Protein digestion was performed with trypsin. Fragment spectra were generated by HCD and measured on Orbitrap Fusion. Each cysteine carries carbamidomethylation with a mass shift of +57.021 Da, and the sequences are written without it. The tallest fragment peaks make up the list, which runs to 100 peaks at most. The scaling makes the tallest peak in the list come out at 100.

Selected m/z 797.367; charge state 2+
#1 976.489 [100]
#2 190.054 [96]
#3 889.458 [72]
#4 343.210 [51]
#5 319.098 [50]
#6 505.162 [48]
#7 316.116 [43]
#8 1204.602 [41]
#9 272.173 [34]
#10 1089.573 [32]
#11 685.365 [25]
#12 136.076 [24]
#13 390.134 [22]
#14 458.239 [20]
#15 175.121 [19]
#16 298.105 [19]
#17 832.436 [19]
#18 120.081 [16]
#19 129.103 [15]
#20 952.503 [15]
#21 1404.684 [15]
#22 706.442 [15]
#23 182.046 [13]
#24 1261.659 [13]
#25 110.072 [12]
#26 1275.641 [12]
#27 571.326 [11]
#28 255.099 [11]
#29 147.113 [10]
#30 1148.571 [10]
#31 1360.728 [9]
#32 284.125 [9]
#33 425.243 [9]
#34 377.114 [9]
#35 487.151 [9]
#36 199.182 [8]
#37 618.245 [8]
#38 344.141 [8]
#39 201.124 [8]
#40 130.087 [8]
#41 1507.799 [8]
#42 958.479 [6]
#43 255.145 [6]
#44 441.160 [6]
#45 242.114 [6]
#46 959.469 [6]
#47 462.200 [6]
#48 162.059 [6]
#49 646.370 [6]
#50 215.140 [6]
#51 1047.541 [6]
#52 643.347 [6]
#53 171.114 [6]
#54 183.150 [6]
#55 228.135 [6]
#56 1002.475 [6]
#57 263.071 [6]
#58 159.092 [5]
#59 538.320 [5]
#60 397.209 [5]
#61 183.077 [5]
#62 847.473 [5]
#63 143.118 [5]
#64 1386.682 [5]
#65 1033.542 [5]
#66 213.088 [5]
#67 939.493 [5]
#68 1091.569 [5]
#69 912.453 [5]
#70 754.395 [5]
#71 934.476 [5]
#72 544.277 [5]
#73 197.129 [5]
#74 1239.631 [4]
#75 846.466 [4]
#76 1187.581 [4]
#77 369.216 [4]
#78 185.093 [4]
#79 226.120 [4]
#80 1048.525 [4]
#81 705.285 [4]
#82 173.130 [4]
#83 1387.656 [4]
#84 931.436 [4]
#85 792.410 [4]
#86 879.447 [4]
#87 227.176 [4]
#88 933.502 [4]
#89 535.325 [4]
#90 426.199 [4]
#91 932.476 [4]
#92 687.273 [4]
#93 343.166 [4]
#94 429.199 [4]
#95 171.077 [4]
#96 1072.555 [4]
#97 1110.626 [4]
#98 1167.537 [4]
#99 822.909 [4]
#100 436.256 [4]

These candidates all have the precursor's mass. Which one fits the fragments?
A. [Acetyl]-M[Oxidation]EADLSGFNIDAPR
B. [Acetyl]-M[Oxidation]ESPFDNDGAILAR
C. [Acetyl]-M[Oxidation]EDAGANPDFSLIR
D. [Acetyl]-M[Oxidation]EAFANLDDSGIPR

[Acetyl]-M[Oxidation]EADLSGFNIDAPR, listed as A.

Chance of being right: 99%
Peak labels:
120.081,imm. F
162.059,a1
173.130,int(LS-CO)
175.121,y1
190.054,b1
201.124,int(LS)
228.135,int(NI)
255.099,b2-CH4SO
255.145,y2-NH3
272.173,y2
284.125,int(DAP)
298.105,int(EAD-H2O)
316.116,int(EAD)
319.098,b2
343.210,y3
390.134,b3
397.209,int(IDAP)
429.199,int(EADL)
458.239,y4
487.151,b4-H2O
505.162,b4
571.326,y5
618.245,b5
685.365,y6
687.273,b6-H2O
705.285,b6
832.436,y7
889.458,y8
958.479,y9-H2O
959.469,y9-NH3
976.489,y9
1072.555,y10-NH3
1089.573,y10
1187.581,y11-NH3
1204.602,y11
1275.641,y12
1386.682,y13-H2O
1387.656,y13-NH3
1404.684,y13